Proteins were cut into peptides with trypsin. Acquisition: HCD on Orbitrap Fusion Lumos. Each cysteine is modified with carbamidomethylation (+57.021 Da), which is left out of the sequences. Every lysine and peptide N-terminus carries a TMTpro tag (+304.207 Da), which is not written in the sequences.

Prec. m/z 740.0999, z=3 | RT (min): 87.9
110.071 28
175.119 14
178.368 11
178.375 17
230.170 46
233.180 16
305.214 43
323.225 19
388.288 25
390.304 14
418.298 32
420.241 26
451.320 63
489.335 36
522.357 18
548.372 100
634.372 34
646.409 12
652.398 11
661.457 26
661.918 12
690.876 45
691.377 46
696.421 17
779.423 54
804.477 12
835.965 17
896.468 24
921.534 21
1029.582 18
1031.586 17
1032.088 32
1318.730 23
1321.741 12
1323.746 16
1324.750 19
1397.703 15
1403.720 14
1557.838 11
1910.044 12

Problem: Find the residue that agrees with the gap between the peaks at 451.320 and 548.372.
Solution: Difference 97.052, in line with proline (P) (residue mass 97.053).

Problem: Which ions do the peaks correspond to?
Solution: 451.320 (y1 +K), 548.372 (y2 +P), 661.457 (y3 +I), 661.918 (y6^2 +KND), 418.298 (b1 +L), 489.335 (b2 +A), 652.398 (b3 +Y), 896.468 (b5 +ED), 1557.838 (b8 +KND), 779.423 (b8^2), 835.965 (b9^2 +I), 390.304 (a1), 305.214 (cleaved tag)

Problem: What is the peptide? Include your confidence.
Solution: LAYEDKNDIPK (99%)

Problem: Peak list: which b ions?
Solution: b1, b2, b3, b5, b8 and b9.